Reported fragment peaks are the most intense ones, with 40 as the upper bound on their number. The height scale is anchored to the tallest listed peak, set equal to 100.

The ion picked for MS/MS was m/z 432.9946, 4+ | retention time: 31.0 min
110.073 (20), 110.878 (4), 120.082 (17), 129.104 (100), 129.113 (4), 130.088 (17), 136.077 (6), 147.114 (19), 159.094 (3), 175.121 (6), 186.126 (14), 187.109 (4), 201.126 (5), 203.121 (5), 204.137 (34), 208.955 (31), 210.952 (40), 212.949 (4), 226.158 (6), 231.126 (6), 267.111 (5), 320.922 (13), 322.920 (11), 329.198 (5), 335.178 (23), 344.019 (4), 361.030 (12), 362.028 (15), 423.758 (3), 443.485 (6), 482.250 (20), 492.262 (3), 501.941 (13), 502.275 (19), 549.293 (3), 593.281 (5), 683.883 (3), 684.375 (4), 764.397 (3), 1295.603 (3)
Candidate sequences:
#1 PKHEIRKVMQFMGK (prob. 0.99)
PTMs: none; Error: +9.6 ppm; Bonds covered: 7 of 13; Protein match: Sulfotransferase 1C2 (SULT1C2, O00338); Species: Homo sapiens
Explained peaks: 110.073 (imm H), 120.082 (imm F), 129.104 (y1-H2O), 130.088 (y1-NH3), 147.114 (y1), 186.126 (y2-H2O), 187.109 (y2-NH3), 204.137 (y2), 226.158 (b2), 335.178 (y3), 482.250 (y4), 492.262 (b4), 501.941 (y12 3+), 502.275 (y12 3+ isotope), 593.281 (y5-NH3), 683.883 (y11 2+)

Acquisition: Species: Homo sapiens. Fragmentation used: HCD.